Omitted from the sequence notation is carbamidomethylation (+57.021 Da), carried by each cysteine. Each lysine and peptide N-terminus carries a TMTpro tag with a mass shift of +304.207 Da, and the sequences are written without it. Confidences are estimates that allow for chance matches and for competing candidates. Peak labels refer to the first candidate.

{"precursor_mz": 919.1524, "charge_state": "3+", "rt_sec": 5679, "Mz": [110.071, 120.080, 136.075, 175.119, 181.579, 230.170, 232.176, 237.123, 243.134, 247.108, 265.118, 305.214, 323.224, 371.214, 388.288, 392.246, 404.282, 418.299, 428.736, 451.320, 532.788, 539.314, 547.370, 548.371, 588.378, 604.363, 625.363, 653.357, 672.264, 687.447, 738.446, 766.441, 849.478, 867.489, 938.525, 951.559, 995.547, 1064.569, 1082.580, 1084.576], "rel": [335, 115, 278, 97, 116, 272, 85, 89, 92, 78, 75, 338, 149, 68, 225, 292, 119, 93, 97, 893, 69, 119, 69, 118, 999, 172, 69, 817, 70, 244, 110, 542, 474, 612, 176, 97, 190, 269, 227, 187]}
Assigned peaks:
  451.320 y1
  588.378 y2
  687.447 y3
  951.559 y5
  392.246 b1
  539.314 b2
  653.357 b3
  766.441 b4
  867.489 b5
  938.525 b6
  995.547 b7
  1082.580 b8
  849.478 b5-H2O
  1064.569 b8-H2O
  625.363 a3
  738.446 a4
  237.123 internal-YT-CO
  243.134 internal-LE
  247.108 internal-YT-H2O
  265.118 internal-YT
  110.071 immonium H
  120.080 immonium F
  136.075 immonium Y
  305.214 intact tag
Proposed peptide: SFNLTAGSLESTEYTYVHK
Certainty: 99%
Could also be: none in contention
Modifications: only the fixed ones | Chemical formula: C112[13C]14H193N25[15N]4O39 | Precursor mass error: -0.3 ppm | Share of listed intensity explained: 79% | Bond coverage: 12 of 18 | Order not fixed by the main ion series: L9-Y14, T15-Y16

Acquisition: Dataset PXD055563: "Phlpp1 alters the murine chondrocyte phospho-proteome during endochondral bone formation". The sample derives from Mus musculus. Conditions of this sample: material: chondrocytes; extract: total protein (unenriched); fraction: 08. The protease here was trypsin. Data were collected on Orbitrap Fusion Lumos.